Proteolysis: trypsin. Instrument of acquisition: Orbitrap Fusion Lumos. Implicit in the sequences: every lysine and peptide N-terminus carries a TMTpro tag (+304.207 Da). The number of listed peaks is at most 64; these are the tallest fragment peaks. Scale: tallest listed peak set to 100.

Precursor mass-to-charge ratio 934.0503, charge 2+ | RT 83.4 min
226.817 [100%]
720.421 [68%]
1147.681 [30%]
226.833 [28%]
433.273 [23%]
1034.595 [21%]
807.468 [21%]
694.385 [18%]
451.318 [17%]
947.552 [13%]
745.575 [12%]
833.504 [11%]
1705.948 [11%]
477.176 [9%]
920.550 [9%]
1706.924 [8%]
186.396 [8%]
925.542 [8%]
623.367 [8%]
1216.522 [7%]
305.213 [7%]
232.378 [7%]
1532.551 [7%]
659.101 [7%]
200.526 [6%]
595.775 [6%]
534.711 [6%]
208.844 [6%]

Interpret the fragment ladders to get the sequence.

For precursor m/z 934.0503 and charge 2+: neutral mass 1866.086 Da.

y ions, from the C-terminus, starting at water plus a proton (19.018):
y1 451.318: +432.300 = K(+304.21)
y3 623.367: +172.049 = maybe D + G; order not shown
y4 720.421: +97.054 = P
y5 833.504: +113.083 = L/I
y6 947.552: +114.048 = N
Intact peptide (MH+) less the final y ion: 919.54 = a gap that this step does not resolve

b ladder, starting at 1.007 for a proton, read from the N-terminus:
b1 433.273: +432.266 = Q with the terminal +304.21
b3 694.385: +261.112 = maybe F + N; order not shown
b4 807.468: +113.083 = L/I
b5 920.550: +113.082 = L/I
b6 1034.595: +114.045 = N
b7 1147.681: +113.086 = L/I

Partial sequence: Q{261.112}LLNLP{172.049}K. I and L are not distinguished.

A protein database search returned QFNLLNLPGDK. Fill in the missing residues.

261.112: FN, 261.111 by calculation
172.049: GD, 172.048 by calculation
The whole peptide comes to 1866.086 Da, against 1866.086 measured.

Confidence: 99%
Fragment ions: 305.213 -> intact tag; 433.273 -> b1+; 451.318 -> y1+; 623.367 -> y3+; 694.385 -> b3+; 720.421 -> y4+; 807.468 -> b4+; 833.504 -> y5+; 920.550 -> b5+; 925.542 -> prec-NH3++; 947.552 -> y6+; 1034.595 -> b6+; 1147.681 -> b7+